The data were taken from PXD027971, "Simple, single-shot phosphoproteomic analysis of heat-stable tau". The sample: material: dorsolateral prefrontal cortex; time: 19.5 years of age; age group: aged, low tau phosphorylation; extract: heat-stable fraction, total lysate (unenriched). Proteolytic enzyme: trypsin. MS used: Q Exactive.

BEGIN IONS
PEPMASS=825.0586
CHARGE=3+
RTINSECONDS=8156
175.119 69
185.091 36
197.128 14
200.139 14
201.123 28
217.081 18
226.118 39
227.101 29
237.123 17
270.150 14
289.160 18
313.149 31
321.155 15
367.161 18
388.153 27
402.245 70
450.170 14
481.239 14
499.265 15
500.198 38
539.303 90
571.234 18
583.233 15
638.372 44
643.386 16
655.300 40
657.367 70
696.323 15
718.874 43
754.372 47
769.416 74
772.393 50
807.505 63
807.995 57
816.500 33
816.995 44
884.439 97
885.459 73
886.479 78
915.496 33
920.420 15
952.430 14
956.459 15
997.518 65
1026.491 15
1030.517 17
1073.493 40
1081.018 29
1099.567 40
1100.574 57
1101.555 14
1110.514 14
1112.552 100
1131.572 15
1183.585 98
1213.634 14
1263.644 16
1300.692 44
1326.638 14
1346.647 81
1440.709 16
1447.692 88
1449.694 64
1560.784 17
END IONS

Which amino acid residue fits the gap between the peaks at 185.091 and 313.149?
Measured gap 128.058 versus residue mass 128.059: a match to glutamine (Q).

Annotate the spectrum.
175.12 y1, 289.16 y2, 402.25 y3, 539.30 y4, 638.37 y5, 769.42 y6, 884.44 y7, 997.52 y8, 499.27 y8²⁺, 1112.55 y9, 1183.59 y10, 1346.65 y11, 1447.69 y12, 1560.78 y13, 1081.02 y19²⁺, 185.09 b2, 313.15 b3, 481.24 b5, 217.08 int. SE, 226.12 int. PQ, 500.20 int. PASED

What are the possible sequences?
SPQPASEDTLTYADLDMVHLNR - 0.99

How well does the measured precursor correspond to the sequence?
Theoretical m/z = 825.0603, thus error = -2.1 ppm.

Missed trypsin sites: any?
Missed cleavages: none.

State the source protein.
Signal regulatory protein alpha (SIRPA, A0A5F7ZDV7, Macaca mulatta), residues 531 to 552; the same sequence is also encoded elsewhere (other genes: 1).